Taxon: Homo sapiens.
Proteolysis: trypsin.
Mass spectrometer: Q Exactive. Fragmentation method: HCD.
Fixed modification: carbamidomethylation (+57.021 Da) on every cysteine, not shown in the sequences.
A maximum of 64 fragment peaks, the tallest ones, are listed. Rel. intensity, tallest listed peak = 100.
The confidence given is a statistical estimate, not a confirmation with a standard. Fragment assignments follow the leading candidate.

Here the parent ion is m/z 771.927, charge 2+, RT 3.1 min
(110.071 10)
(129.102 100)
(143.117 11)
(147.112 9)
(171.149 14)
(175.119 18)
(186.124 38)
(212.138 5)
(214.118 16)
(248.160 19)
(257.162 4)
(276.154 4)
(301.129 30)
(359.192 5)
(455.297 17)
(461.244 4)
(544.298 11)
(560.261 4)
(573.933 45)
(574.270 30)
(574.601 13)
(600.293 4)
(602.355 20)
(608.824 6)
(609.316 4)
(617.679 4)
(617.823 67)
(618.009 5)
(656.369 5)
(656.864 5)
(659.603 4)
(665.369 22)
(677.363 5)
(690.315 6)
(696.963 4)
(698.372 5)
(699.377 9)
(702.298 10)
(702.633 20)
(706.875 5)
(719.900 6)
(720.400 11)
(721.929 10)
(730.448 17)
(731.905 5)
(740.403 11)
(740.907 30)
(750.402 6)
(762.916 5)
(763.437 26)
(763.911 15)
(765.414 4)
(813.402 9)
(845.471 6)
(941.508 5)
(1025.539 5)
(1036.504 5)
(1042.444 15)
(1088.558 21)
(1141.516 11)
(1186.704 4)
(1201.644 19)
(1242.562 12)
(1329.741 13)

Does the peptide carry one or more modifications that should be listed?
No modifications to list.

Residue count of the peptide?
Peptide length = 13 residues.

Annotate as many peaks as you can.
y1 +K (147.112) | y2 +T (248.160) | y5 +PKE (602.355) | y6 +K (730.448) | y7 +D (845.471) | y9 +NE (1088.558) | y10 +L (1201.644) | y11 +K (1329.741) | y11^2+ (665.369) | b2 +NV (214.118) | b4 +KL (455.297) | b6 +NE (698.372) | b7 +D (813.402) | b8 +K (941.508) | y1-H2O (129.102) | y3-H2O (359.192) | y11-H2O^2+ (656.369) | y11-NH3^2+ (656.864) | a2 (186.124) | prec-H2O^2+ (762.916)

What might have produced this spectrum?
NVKLNEDKPKETK
Chance of being right: 0.99
Lower-ranked matches: -

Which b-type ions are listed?
b2, b4, b6, b7 and b8.

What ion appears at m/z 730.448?
The peak at m/z 730.448 is assigned to y6, which represents the last 6 residues (KPKETK), charge 1+.

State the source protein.
Peptidyl-prolyl cis-trans isomerase FKBP3 (FKBP3, Q00688), residues 87 to 99.

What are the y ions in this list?
y1, y2, y5, y6, y7, y9, y10 and y11.